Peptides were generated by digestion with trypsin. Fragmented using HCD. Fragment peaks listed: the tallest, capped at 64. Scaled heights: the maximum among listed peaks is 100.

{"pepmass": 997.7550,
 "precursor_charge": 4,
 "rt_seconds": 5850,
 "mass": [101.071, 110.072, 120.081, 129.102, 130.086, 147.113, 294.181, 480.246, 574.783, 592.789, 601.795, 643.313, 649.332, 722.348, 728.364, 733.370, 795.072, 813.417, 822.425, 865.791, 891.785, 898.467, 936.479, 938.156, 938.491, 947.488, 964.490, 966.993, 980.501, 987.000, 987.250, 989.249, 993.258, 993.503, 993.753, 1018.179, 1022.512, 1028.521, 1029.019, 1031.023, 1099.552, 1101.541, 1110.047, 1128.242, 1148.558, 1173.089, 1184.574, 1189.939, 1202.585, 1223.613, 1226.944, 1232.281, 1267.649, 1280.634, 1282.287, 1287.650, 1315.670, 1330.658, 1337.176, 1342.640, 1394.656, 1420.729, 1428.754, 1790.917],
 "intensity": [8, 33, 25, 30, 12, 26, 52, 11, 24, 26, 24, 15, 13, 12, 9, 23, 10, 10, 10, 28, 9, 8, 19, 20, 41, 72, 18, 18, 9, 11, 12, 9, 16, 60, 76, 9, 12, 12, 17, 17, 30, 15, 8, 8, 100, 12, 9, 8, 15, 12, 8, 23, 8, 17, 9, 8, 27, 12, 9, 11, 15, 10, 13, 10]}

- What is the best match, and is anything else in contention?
  MSQLERNIETIINTFHQYSVKLGHPDTLNQGEFK
Confidence in the match: almost certain

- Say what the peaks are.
  147.113 y1 | 294.181 y2 | 480.246 y4 | 722.348 y6 | 936.479 y8 | 1148.558 y10 | 574.783 y10^2 | 643.313 y11^2 | 1342.640 y12 | 728.364 y13^2 | 966.993 y17^2 | 1031.023 y18^2 | 1099.552 y19^2 | 733.370 y19^3 | 1173.089 y20^2 | 1223.613 y21^2 | 1280.634 y22^2 | 1337.176 y23^2 | 891.785 y23^3 | 1101.541 b9 | 1202.585 b10 | 601.795 b10^2 | 1315.670 b11 | 1428.754 b12 | 822.425 b14^2 | 1790.917 b15 | 964.490 b16^2 | 1028.521 b17^2 | 1110.047 b18^2 | 1420.729 b24^2 | 947.488 b24^3 | 1018.179 b26^3 | 1232.281 b32^3 | 129.102 y1-H2O | 130.086 y1-NH3 | 1022.512 y18-NH3^2 | 1184.574 b10-H2O | 592.789 b10-H2O^2 | 649.332 b11-H2O^2 | 813.417 b14-H2O^2 | 993.258 precursor-H2O^4 | 993.503 precursor-NH3^4 | 101.071 immonium Q | 110.072 immonium H | 120.081 immonium F | 993.753 precursor-NH3^4 13C | 1029.019 b17^2 13C

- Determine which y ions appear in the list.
  y1, y2, y4, y6, y8, y10, y11, y12, y13, y17, y18, y19, y20, y21, y22 and y23.